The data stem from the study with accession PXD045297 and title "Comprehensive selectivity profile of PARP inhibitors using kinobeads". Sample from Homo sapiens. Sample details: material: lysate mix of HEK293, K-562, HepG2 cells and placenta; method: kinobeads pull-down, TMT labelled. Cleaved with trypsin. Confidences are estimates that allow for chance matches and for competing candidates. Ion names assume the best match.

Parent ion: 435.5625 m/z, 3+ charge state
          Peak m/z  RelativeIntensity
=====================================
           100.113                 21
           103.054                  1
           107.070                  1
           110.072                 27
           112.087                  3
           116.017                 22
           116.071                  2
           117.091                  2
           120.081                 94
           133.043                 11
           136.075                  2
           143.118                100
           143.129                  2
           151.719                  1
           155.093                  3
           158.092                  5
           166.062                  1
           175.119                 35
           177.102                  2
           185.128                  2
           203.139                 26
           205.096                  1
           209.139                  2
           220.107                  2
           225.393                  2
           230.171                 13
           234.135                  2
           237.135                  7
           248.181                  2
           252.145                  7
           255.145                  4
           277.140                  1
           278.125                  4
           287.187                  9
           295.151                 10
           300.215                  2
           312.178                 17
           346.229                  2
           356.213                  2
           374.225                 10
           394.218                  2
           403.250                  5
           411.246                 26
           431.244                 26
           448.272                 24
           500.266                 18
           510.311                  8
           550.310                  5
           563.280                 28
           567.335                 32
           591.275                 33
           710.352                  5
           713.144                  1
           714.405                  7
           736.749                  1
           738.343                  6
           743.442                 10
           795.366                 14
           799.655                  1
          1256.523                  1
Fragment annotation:
175.119  y1
312.178  y2
411.246  y3
510.311  y4
567.335  y5
714.405  y6
374.225  b2
431.244  b3
591.275  b4
738.343  b5
795.366  b6
158.092  y1-NH3
295.151  y2-NH3
394.218  y3-NH3
550.310  y5-NH3
356.213  b2-H2O
346.229  a2
403.250  a3
563.280  a4
710.352  a5
177.102  int. FG-CO
205.096  int. FG
209.139  int. VH-CO
237.135  int. VH
110.072  immonium H
112.087  immonium R-NH3
120.081  immonium F
133.043  immonium C(cam)
230.171  cleaved tag
Top hit: [+229.1629]-GSGC[+57.0215]FGVVHR
Assignment confidence: 0.99
Modifications: a TMT 6/10/11-plex tag on the N-terminus and carbamidomethylation on C4 | Elemental formula: C53[13C]4H90N17[15N]O15S | Calculated monoisotopic mass: 1303.6658 Da | Error: -0.1 ppm | Explained intensity: 61% | Cleavages seen: 8 of 9 | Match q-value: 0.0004 | Measured neutral mass: 1303.666 Da | Residues the ladder does not order: G1-S2